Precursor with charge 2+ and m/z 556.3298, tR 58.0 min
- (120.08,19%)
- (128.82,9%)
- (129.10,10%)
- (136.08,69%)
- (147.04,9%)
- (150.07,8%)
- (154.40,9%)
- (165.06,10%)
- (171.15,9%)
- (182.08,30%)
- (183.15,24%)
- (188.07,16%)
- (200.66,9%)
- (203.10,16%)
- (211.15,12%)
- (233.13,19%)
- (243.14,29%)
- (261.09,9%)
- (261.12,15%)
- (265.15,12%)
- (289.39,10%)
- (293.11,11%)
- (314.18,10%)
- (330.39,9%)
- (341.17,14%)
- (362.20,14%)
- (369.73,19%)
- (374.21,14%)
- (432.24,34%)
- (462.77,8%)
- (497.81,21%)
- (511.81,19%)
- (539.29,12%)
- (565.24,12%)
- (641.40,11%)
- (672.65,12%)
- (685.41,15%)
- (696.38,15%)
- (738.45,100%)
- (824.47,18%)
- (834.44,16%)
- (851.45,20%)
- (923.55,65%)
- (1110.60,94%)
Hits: {"LPYPPQKVVA": "99%"}
Modifications: none
Theoretical neutral mass: 1110.6437 Da
Precursor error: +1.2 ppm
Backbone bonds with an ion: 7 of 9
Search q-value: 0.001
Protein: Capping protein-inhibiting regulator of actin dynamics (CRACD, Q6ZU35)
Taxon: Homo sapiens
Precursor neutral mass: 1110.645 Da
Explained peaks:
| m/z | ion |
|---|---|
| 738.45 | y7+ |
| 136.08 | imm(Y) |
| 923.55 | b8+ |
| 183.15 | a2+ |
| 233.13 | internal PY-CO |
| 369.73 | y7++ |
| 511.81 | b9++ |
| 824.47 | b7+ |
| 696.38 | b6+ |
| 261.12 | internal PY |
| 374.21 | b3+ |
| 211.15 | b2+ |
| 641.40 | y6+ |

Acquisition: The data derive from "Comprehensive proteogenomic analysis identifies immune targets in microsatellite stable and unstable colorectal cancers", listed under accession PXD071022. Sample species: Homo sapiens. Recorded for this sample: material: primary tumor tissue (colon); clinical group: colorectal adenocarcinoma; extract: HLA class I peptides (W6/32 immunoprecipitation). Proteolytic digestion was not part of the sample preparation. Instrument | Orbitrap Ascend.